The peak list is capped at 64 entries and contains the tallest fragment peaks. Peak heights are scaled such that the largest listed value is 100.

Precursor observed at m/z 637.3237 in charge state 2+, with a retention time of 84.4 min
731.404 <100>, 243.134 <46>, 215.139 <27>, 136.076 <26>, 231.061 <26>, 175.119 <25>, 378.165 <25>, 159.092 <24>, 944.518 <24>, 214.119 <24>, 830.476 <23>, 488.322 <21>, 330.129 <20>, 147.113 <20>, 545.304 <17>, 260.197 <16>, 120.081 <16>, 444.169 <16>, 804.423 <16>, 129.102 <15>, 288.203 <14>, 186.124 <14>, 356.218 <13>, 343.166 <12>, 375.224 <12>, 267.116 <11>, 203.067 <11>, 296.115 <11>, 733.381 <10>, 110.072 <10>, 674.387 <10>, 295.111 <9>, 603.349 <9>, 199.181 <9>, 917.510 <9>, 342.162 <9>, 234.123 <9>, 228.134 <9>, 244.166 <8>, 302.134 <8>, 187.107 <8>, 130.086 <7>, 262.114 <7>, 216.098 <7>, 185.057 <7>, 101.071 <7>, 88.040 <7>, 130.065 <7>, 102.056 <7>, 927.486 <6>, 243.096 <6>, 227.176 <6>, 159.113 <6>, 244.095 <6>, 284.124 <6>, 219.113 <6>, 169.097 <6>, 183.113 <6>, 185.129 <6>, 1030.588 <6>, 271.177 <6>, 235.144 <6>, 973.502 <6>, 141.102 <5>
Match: DDVNVGADTVLR [confident]
Molecular formula: C52H88N16O21 | Calculated monoisotopic mass: 1272.6310 Da | Precursor mass error: +1.5 ppm | Matched intensity: 38% | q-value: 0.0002 | From protein: K Homology domain-containing protein (imph-1, K8FE02) | Residues: 391-402 | Organism: Caenorhabditis elegans | Order taken from the database: T9-V10
Marked peaks: {"y1": 175.119, "y2": 288.203, "y4": 488.322, "y5": 603.349, "y6": 674.387, "y7": 731.404, "y8": 830.476, "y9": 944.518, "b2": 231.061, "b3": 330.129, "b4": 444.169, "y2-NH3": 271.177, "y9-NH3": 927.486, "a1": 88.040, "a2": 203.067, "a3": 302.134, "internal VGA": 228.134, "internal GAD": 244.095}

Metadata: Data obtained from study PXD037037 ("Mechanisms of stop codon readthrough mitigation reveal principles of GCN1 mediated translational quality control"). Species listed for the study: Caenorhabditis elegans and Homo sapiens. Proteins were subjected to digestion with trypsin. Instrument: Q Exactive HF; fragmentation: HCD.